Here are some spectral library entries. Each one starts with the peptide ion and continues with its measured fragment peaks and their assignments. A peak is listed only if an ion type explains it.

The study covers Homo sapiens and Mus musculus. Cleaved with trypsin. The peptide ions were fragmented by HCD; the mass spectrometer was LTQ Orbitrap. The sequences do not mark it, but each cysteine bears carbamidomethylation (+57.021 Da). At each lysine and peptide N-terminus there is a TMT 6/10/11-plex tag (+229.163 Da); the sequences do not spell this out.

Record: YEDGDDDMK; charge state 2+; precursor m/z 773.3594
136.075 | 3.5 [imm. Y]
230.170 | 100.0 [intact tag]
365.238 | 12.1 [a(1)]
376.275 | 30.3 [y(1)]
393.233 | 13.1 [b(1)]
494.280 | 7.3 [a(2)]
507.315 | 28.1 [y(2)]
522.275 | 10.8 [b(2)]
622.341 | 7.8 [y(3)]
637.301 | 25.2 [b(3)]
737.367 | 9.9 [y(4)]
809.349 | 10.6 [b(5)]
852.392 | 3.7 [y(5)]
909.415 | 9.6 [y(6)]
924.375 | 10.3 [b(6)]
1039.400 | 20.9 [b(7)]
Confidence: 0.99